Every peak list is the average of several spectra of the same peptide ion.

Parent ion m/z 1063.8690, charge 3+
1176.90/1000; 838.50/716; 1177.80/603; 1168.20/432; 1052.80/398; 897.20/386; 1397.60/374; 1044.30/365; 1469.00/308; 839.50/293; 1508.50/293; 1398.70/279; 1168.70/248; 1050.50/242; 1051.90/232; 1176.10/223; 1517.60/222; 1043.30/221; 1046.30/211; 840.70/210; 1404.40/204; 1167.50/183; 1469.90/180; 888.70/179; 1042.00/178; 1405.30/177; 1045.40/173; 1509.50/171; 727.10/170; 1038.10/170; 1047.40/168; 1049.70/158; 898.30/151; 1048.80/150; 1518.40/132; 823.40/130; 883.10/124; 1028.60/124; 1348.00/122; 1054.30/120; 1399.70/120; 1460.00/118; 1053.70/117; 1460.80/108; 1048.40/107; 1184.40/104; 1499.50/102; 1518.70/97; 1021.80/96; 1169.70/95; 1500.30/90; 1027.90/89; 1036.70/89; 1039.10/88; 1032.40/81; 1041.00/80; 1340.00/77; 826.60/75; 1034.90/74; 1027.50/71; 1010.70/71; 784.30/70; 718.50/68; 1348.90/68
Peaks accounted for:
| m/z | ion |
|---|---|
| 838.50 | y_7 |
| 1050.50 | y_9 |
| 1397.60 | y_12 |
| 1184.40 | y_20^2 |
| 1348.00 | y_23^2 |
| 1404.40 | y_24^2 |
| 1469.00 | y_25^2 |
| 1517.60 | y_26^2 |
| 823.40 | b_7 |
| 727.10 | b_12^2 |
| 897.20 | b_15^2 |
| 1027.50 | b_17^2 |
| 1176.90 | b_20^2 |
| 1340.00 | b_23^2 |
| 1032.40 | y_9-H2O |
| 1508.50 | b_26^2 or y_26-H2O^2 |
| 839.50 | y_7+i |
| 1398.70 | y_12+i |
Sequences that fit:
1) RPEIPTEQSREENLIPYSPDVQVHAER (confidence 99%)
PTMs: none | Molecular formula: C137H217N41O47 | Theoretical neutral mass: 3188.5851 Da | Matched intensity: 40%

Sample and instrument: The sample originates from Rattus norvegicus. Acquired with CID fragmentation. Expect fragment mass errors of up to 0.5 m/z.